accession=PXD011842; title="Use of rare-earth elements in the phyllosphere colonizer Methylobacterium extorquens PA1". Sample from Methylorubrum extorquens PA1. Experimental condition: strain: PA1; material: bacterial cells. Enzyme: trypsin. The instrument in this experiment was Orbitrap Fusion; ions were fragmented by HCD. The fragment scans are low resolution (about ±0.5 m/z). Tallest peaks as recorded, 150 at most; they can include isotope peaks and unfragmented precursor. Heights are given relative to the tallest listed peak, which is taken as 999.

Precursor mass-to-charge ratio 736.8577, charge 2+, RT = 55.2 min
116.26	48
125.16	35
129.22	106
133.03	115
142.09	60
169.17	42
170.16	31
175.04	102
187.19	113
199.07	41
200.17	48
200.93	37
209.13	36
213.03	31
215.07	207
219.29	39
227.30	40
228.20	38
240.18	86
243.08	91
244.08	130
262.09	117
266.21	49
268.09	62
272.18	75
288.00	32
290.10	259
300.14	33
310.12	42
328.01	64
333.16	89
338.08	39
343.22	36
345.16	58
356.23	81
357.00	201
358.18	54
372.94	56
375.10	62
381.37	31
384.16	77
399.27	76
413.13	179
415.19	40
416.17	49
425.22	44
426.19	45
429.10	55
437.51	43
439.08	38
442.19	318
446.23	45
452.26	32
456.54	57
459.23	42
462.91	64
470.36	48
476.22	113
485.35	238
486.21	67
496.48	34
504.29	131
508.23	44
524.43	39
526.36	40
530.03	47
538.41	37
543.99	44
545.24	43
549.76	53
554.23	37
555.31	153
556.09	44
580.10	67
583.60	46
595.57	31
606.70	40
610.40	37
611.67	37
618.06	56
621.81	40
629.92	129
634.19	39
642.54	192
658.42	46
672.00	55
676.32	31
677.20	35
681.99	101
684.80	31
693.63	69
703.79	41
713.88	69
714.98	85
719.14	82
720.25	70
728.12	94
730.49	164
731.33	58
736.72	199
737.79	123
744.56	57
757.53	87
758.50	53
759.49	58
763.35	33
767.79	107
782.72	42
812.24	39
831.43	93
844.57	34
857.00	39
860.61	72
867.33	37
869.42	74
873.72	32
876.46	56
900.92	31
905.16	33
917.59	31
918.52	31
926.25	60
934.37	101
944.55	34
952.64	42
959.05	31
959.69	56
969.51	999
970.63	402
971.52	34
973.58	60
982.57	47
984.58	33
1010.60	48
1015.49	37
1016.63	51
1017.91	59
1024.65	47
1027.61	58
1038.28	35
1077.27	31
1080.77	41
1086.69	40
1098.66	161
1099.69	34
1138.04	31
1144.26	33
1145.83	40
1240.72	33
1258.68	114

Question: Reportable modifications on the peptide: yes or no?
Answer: Yes, it has carbamidomethylation on C3.

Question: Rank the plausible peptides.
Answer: LTC(cam)EPDDSLPGLR, probability 99%

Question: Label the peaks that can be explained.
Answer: 969.51: y9, 970.63: y9 M+1, 442.19: y4, 485.35: y9(2+), 215.07: b2, 357.00: b3-H2O, 642.54: y6, 1098.66: y10, 555.31: y5, 504.29: b4, 629.92: y11(2+), 1258.68: y11, 476.22: a4, 187.19: a2, 175.04: y1, 728.12: precursor-H2O(2+), 831.43: b7, 757.53: y7, 375.10: b3, 345.16: y3, 358.18: b3-H2O M+1, 758.50: y7 M+1, 1099.69: y10 M+1

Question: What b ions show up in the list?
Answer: b2, b3, b4 and b7.

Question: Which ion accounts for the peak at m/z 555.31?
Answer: What appears at m/z 555.31 is y5, namely the last 5 residues (LPGLR), charge 1+.

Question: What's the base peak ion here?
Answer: m/z 969.51 represents y9, namely the last 9 residues (PDDSLPGLR), charge 1+.